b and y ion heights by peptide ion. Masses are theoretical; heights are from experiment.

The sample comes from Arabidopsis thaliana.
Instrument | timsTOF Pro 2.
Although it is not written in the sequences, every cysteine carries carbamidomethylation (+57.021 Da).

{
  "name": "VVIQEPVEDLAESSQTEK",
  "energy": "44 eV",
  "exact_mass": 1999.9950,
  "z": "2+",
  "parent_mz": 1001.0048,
  "mz_array": [569.329, 440.287, 312.228, 879.405, 505.262, 992.490, 1122.604, 1107.516, 679.326, 808.368, 1561.723, 1009.520, 1432.680],
  "intensity_array": [100.0, 59.5, 58.9, 52.4, 46.4, 44.0, 32.2, 30.3, 29.8, 27.4, 26.2, 20.2, 20.2],
  "assignment": ["b5", "b4", "b3", "y8", "y4", "y9", "b10", "y10", "y6", "y7", "y14", "b9", "y13"]
}

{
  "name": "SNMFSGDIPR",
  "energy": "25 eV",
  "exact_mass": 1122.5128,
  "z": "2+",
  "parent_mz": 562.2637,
  "mz_array": [791.405, 567.223, 922.445, 272.172, 557.304, 333.123, 385.256, 644.336],
  "intensity_array": [100.0, 75.9, 60.2, 55.5, 51.9, 45.6, 38.7, 27.8],
  "assignment": ["y7", "b5", "y8", "y2", "y5", "b3", "y3", "y6"]
}

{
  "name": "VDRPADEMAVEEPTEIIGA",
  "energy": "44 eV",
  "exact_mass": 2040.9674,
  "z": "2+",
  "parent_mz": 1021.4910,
  "mz_array": [260.160, 1057.541, 914.404, 1084.509, 985.441, 829.430, 783.363, 1213.552, 700.388, 1342.594],
  "intensity_array": [100.0, 72.6, 59.9, 50.7, 45.8, 43.0, 40.8, 38.0, 35.2, 28.2],
  "assignment": ["y3", "y10", "b8", "b10", "b9", "y8", "b7", "b11", "y7", "b12"]
}

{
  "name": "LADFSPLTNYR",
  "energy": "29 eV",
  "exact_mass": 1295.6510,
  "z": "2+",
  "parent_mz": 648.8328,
  "mz_array": [763.410, 300.155, 850.442, 534.256, 553.273, 1112.537, 997.510, 666.357],
  "intensity_array": [100.0, 94.7, 87.2, 70.7, 61.7, 51.9, 44.4, 42.8],
  "assignment": ["y6", "b3", "y7", "b5", "y4", "y9", "y8", "y5"]
}

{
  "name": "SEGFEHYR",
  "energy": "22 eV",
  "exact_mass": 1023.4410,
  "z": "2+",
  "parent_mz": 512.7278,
  "mz_array": [604.284, 475.241, 751.352, 338.182, 421.172, 808.374, 274.103, 937.416, 850.337, 550.214, 687.273],
  "intensity_array": [100.0, 92.8, 78.9, 70.9, 48.1, 41.8, 35.0, 33.8, 30.0, 24.9, 20.3],
  "assignment": ["y4", "y3", "y5", "y2", "b4", "y6", "b3", "y7", "b7", "b5", "b6"]
}

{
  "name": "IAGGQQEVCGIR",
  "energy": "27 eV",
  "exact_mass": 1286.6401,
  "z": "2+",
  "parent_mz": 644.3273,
  "mz_array": [861.425, 604.324, 345.224, 299.171, 555.289, 733.366, 505.255, 684.331, 1103.526, 943.430, 1174.563, 1000.452, 783.400],
  "intensity_array": [100.0, 98.0, 89.6, 87.6, 76.6, 55.9, 55.2, 52.6, 52.6, 45.5, 43.5, 32.5, 29.9],
  "assignment": ["y7", "y5", "y3", "b4", "b6", "y6", "y4", "b7", "y10", "b9", "y11", "b10", "b8"]
}

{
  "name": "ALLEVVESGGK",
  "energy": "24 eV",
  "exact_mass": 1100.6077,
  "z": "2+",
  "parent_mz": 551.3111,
  "mz_array": [625.392, 576.299, 348.188, 675.367, 804.410, 754.435, 917.494],
  "intensity_array": [100.0, 93.3, 90.8, 74.8, 67.2, 60.5, 32.8],
  "assignment": ["b6", "y6", "y4", "y7", "y8", "b7", "y9"]
}

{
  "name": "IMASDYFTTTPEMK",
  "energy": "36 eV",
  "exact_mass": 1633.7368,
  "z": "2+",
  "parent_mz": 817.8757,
  "mz_array": [681.291, 605.296, 504.249, 828.360, 316.169, 1117.523, 1390.620, 807.392, 954.460, 1319.582, 706.344, 518.228],
  "intensity_array": [100.0, 60.4, 55.3, 54.1, 52.2, 47.8, 45.9, 36.5, 35.2, 32.7, 30.2, 23.3],
  "assignment": ["b6", "y5", "y4", "b7", "b3", "y9", "y12", "y7", "y8", "y11", "y6", "b5"]
}

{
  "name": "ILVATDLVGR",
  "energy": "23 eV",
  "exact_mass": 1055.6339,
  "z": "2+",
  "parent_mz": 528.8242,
  "mz_array": [830.473, 559.320, 444.293, 731.405, 943.557, 660.367],
  "intensity_array": [100.0, 78.5, 54.4, 53.8, 40.5, 39.9],
  "assignment": ["y8", "y5", "y4", "y7", "y9", "y6"]
}

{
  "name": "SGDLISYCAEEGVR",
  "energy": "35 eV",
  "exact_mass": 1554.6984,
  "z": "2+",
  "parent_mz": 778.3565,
  "mz_array": [1183.541, 373.172, 573.288, 660.331, 260.088, 736.351, 1296.625, 1070.457, 983.425, 460.251, 486.256, 967.419, 589.294, 820.362, 331.209],
  "intensity_array": [100.0, 99.2, 98.4, 98.4, 97.6, 91.1, 86.3, 80.7, 77.4, 76.6, 74.2, 69.3, 58.9, 56.4, 19.4],
  "assignment": ["y10", "b4", "b6", "y6", "b3", "b7", "y11", "y9", "y8", "y4", "b5", "b9", "y5", "y7", "y3"]
}

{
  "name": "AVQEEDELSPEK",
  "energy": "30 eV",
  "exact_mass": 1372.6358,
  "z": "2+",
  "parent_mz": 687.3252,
  "mz_array": [817.394, 460.240, 914.410, 946.436, 1075.479, 299.171, 573.324, 1001.442],
  "intensity_array": [100.0, 91.1, 67.7, 64.5, 62.1, 46.0, 44.4, 24.2],
  "assignment": ["y7", "y4", "b8", "y8", "y9", "b3", "y5", "b9"]
}

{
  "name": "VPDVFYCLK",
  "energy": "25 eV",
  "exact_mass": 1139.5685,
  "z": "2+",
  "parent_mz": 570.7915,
  "mz_array": [944.455, 829.428, 558.292, 583.291, 994.470, 1041.507, 730.359],
  "intensity_array": [100.0, 79.5, 65.4, 55.1, 48.7, 44.9, 33.3],
  "assignment": ["y7", "y6", "b5", "y4", "b8", "y8", "y5"]
}

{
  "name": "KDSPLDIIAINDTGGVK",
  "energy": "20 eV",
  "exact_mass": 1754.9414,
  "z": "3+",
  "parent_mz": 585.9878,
  "mz_array": [769.409, 690.342, 477.269, 882.493, 576.299, 461.272, 803.426, 331.161, 494.277, 874.463, 953.530, 656.325],
  "intensity_array": [100.0, 63.1, 62.7, 52.6, 50.7, 47.9, 45.9, 44.5, 43.5, 29.7, 28.7, 14.4],
  "assignment": ["b7", "y7", "b9++", "b8", "y6", "y5", "y8", "b3", "y10++", "y9", "b9", "b6"]
}